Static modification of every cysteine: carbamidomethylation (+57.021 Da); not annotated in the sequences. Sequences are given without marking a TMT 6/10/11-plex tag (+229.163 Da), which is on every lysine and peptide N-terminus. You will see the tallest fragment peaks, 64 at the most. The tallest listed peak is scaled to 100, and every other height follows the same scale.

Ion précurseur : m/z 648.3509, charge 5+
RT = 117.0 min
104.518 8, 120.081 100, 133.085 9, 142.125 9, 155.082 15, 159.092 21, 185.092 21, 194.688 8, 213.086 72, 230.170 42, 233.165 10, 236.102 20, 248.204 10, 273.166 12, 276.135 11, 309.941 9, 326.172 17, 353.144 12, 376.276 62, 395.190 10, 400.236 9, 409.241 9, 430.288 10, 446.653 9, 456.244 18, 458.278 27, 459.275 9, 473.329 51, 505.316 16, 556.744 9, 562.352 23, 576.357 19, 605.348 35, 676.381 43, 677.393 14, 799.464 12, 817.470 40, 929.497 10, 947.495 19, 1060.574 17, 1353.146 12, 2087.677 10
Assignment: EVFAPSSIFQDNFLIPDISAPGTWK
Confidence in the match: 90%
Modified residues: only the fixed ones
Intensity explained: 70%
Backbone bonds with an ion: 8 of 24
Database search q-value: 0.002
Organism: Bos taurus
Stretches of unproven order: E1-V2, P5-S7, F9-A20, P21-T23
Assignments: imm F = 120.08, internal PG = 155.08, imm W = 159.09, internal PS = 185.09, internal PD = 213.09, tag ion = 230.17, y2-NH3^2 = 273.17, internal FQ = 276.14, internal IPD = 326.17, y1 = 376.28, y5-H2O^2 = 400.24, y5^2 = 409.24, a2 = 430.29, b2 = 458.28, y2 = 562.35, b3 = 605.35, b4 = 676.38, y5-H2O = 799.46, y5 = 817.47, b7-H2O = 929.50, b7 = 947.50, b8 = 1060.57

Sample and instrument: The sample was prepared from Bos taurus. The sample: strain: Holstein; material: blood plasma. Cleavage enzyme: trypsin. The measurements were made on Q Exactive Plus.